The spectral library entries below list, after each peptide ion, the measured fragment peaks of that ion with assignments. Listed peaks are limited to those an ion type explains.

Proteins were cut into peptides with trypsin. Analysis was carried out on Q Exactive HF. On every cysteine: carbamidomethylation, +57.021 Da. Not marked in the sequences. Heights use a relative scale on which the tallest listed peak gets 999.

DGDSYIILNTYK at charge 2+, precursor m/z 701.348
BEGIN PEAKS
129.103=313 y1-H2O+
130.087=112 y1-NH3+
136.076=422 Y immonium
145.061=119 a2+
147.113=257 y1+
173.056=442 b2+
198.088=94 internal-NT-H2O
199.181=83 internal-II-CO
203.066=96 internal-DS
216.098=207 internal-NT
223.108=189 internal-SY-CO
227.176=115 internal-II
251.103=184 internal-SY
260.088=88 a3+
270.072=91 b3-H2O+
277.155=87 internal-YI
288.083=486 b3+
310.176=289 y2+
348.119=97 internal-DSY-H2O
357.104=394 b4-H2O+
364.187=100 internal-SYI
366.129=80 internal-DSY
375.115=296 b4+
411.224=278 y3+
508.241=128 y4-NH3+
510.183=117 a5+
520.167=269 b5-H2O+
525.267=451 y4+
538.178=200 b5+
621.325=75 y5-NH3+
638.351=685 y5+
651.261=98 b6+
751.434=999 y6+
864.519=921 y7+
1027.583=276 y8+
1114.613=169 y9+
END PEAKS
Reliability: 99%